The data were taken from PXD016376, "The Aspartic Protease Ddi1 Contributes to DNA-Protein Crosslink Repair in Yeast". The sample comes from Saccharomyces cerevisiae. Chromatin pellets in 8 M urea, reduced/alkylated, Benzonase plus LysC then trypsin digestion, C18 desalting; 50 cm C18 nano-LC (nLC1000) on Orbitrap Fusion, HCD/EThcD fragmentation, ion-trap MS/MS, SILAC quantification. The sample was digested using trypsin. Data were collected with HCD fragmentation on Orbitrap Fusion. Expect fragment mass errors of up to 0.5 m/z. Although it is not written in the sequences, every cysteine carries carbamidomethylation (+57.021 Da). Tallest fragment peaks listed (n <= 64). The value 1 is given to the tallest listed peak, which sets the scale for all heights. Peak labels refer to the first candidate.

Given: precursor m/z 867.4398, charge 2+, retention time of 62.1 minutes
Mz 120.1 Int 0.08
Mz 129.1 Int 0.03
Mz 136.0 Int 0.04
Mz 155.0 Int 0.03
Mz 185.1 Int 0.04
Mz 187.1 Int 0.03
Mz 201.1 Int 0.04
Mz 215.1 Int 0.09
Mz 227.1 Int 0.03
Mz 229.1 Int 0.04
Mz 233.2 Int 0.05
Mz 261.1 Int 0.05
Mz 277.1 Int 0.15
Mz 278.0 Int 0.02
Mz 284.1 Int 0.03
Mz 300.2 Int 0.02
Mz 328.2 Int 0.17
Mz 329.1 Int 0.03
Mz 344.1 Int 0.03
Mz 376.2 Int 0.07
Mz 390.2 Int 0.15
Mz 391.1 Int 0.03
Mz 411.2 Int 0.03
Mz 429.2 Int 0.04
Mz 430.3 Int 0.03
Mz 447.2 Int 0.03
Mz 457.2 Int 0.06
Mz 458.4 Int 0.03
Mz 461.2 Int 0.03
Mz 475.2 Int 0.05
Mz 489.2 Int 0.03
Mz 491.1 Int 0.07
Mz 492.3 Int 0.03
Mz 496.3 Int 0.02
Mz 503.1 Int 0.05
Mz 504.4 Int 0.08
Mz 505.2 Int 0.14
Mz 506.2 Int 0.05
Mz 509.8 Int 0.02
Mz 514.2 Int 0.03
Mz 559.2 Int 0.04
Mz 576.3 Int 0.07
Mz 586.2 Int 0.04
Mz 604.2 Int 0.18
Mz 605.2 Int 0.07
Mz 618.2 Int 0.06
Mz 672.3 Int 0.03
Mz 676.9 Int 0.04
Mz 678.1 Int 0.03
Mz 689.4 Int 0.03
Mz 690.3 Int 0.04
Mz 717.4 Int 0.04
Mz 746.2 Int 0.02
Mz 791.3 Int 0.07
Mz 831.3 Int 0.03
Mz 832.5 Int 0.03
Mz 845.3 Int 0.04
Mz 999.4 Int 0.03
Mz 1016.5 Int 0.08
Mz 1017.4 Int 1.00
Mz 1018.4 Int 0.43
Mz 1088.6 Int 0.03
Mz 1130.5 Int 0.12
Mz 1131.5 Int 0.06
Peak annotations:
- 120.1: Imm-F
- 136.0: Imm-Y
- 155.0: y1
- 187.1: a2
- 215.1: b2
- 300.2: a3
- 328.2: b3
- 447.2: a4
- 457.2: b4-H2O
- 475.2: b4
- 504.4: y4
- 576.3: a5
- 586.2: b5-H2O
- 604.2: b5
- 605.2: b5 isotope
- 672.3: y6-H2O
- 689.4: a6
- 690.3: y6
- 717.4: b6
- 791.3: y7
- 999.4: y9-H2O
- 1016.5: a9
- 1017.4: y9
- 1018.4: y9 isotope
- 1130.5: y10
- 1131.5: y10 isotope
Best hit: VDIFEIPETGEYSVK(+8)
Estimated confidence: 99%
Alternatives: none close
Theoretical neutral mass: 1732.8651 Da
Mass error: -0.0 ppm
Share of listed intensity explained: 64%
Cleavages seen: 9 of 14
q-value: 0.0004
Protein: Fatty acid synthase subunit alpha (FAS2, P19097)
Protein positions: 1152-1166
Protein's organism: Saccharomyces cerevisiae
Residues the ladder does not order: V1-D2, P7-E8, G10-E11, Y12-V14